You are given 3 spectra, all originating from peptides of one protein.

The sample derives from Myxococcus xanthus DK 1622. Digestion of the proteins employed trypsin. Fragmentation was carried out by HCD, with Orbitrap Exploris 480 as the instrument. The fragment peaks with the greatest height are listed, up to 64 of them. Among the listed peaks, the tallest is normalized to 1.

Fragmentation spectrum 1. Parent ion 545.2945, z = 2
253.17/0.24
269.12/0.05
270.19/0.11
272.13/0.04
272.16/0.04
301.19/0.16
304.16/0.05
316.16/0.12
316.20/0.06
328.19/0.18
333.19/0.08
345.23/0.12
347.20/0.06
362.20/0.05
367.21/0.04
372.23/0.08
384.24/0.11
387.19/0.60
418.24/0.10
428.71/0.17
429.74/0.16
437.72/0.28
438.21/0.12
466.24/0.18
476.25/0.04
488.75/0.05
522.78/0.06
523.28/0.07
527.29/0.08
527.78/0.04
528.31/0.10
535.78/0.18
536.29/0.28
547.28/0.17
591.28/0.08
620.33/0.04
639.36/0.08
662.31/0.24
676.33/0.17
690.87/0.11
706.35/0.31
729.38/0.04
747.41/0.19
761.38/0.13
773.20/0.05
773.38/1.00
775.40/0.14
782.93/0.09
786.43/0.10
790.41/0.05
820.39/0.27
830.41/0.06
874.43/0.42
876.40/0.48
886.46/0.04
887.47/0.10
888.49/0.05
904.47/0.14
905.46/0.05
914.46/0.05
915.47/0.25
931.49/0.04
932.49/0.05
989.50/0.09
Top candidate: LRNPASFER
Probability: 99%
Fragment ions: y6 706.35 | precursor-H2O(2+) 536.29 | y7 820.39 | b8 915.47 | b2-NH3 253.17 | b2 270.19 | b3 384.24 | b7 786.43 | a8 887.47 | y5-H2O 591.28 | b6 639.36 | y8(2+) 488.75 | y2 304.16 | b3-NH3 367.21
Likely also present: TLTPEEAATR, 2+, precursor 544.78. Ions: y3 347.20 | y4 418.24 | y5 547.28 | y6 676.33 | y7 773.38 | y8 874.43

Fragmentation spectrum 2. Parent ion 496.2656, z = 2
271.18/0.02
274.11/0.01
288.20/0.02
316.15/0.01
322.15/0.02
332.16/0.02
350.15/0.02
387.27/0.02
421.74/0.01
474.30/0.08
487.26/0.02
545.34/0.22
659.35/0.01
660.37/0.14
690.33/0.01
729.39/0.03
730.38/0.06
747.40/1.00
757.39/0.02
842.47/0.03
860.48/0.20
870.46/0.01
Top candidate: MLSDASVLR
Probability: 99%
Fragment ions: y7 747.40 | y5 545.34 | y8 860.48 | y6 660.37 | y4 474.30 | y7-H2O 729.39 | y8-H2O 842.47 | b3 332.16 | precursor-H2O(2+) 487.26 | y3 387.27 | y2 288.20 | y2-NH3 271.18 | int. LSD 316.15 | y8-H2O(2+) 421.74 | int. SDA 274.11

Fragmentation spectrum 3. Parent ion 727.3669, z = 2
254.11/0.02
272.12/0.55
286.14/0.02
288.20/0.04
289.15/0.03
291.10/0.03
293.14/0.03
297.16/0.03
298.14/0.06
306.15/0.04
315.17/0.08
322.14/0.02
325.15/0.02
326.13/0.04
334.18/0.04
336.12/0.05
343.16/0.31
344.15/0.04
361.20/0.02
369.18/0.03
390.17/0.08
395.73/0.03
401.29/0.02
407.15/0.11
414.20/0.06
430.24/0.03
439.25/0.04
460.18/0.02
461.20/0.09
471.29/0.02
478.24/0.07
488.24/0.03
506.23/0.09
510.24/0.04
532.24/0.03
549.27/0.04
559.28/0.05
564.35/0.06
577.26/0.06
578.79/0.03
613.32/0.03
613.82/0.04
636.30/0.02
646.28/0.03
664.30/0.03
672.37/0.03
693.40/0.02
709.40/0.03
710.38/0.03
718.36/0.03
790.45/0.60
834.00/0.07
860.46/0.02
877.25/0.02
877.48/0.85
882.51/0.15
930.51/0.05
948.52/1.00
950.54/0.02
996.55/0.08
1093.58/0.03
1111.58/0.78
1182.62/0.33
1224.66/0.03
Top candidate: GDVAYASPEYLLR
Probability: 99%
Fragment ions: y8 948.52 | y7 877.48 | y9 1111.58 | y6 790.45 | b3 272.12 | y10 1182.62 | b4 343.16 | b5 506.23 | a4 315.17 | int. PEY 390.17 | b6 577.26 | y4 564.35 | y8-H2O 930.51 | a6 549.27 | y2 288.20 | y7(2+) 439.25 | int. VAY 334.18 | b7 664.30 | y6(2+) 395.73 | y9-H2O 1093.58 | b7-H2O 646.28 | precursor-H2O(2+) 718.36 | y7-H2O(2+) 430.24 | a7 636.30 | y3 401.29 | int. DVA 286.14 | int. YAS 322.14 | b4-H2O 325.15 | b3-H2O 254.11

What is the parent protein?
Serine/threonine protein kinase (MXAN_4479, Q1D3X5).

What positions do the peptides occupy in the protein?
LRNPASFER (75-83), GDVAYASPEYLLR (216-228), MLSDASVLR (353-361).

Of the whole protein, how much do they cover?
The sequence coverage is 31 of 388 residues, equal to 8%.